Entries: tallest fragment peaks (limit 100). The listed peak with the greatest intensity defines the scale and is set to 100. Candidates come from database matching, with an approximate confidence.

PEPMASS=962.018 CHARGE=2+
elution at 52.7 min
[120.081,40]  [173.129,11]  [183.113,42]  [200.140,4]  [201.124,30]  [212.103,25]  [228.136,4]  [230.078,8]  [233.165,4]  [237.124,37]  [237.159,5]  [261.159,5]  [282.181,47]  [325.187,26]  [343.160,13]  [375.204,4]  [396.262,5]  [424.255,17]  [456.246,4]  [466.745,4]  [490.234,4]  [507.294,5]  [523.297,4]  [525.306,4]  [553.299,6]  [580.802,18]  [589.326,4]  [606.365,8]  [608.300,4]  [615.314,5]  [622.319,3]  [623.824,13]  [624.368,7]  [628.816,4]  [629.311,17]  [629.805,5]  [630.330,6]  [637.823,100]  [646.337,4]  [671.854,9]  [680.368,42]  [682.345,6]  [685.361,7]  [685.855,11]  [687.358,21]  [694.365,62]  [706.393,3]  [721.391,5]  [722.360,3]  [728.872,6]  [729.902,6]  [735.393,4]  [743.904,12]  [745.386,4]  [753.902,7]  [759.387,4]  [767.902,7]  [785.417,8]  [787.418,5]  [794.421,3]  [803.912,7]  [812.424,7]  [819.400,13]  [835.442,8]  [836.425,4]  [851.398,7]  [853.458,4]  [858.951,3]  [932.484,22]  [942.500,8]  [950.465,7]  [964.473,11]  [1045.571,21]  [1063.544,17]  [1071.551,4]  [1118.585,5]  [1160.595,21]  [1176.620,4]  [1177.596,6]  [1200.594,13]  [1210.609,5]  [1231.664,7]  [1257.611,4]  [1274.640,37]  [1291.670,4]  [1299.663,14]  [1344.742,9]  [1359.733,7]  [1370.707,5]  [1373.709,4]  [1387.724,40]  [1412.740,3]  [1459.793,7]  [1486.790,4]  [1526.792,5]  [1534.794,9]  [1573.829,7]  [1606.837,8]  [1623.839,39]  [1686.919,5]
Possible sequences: {"VTVPNLVEEHLLDNLFA": 0.99}
Modified residues: none
Formula: C88H139N21O27
Cleavages seen: 14 of 16
Organism: Cellulophaga lytica
Order taken from the database: V1-T2, F16-A17
Marked peaks: y2 = 237.124, y8 = 942.500, y9 = 1071.551, y10 = 1200.594, y11 = 1299.663, y12 = 1412.740, y13 = 1526.792, y14 = 1623.839, y14(2+) = 812.424, b2 = 201.124, b6 = 624.368, b10 = 1118.585, b11 = 1231.664, b12 = 1344.742, b13 = 1459.793, b14 = 1573.829, b14(2+) = 787.418, b15 = 1686.919, y14-NH3 = 1606.837, y14-NH3(2+) = 803.912, y15-NH3(2+) = 853.458, b2-H2O = 183.113, b3-H2O = 282.181, b6-H2O = 606.365, b13-H2O(2+) = 721.391, a2 = 173.129, internal-PNL = 325.187, internal-LDN = 343.160, internal-NLF = 375.204, internal-VPNL = 424.255, internal-NLVE = 456.246, internal-DNLF = 490.234, internal-PNLVE = 553.299, internal-PNLVEE = 682.345, immonium F = 120.081

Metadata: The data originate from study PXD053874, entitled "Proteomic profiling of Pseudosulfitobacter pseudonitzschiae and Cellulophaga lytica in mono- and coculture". Species listed for the study: Cellulophaga lytica and Pseudosulfitobacter pseudonitzschiae. Sample details: material: cells from agar colonies; medium: RMAR agar (1.2% agar). Digestion protease: trypsin. The instrument in this experiment was Orbitrap Exploris 480; ions were fragmented by HCD.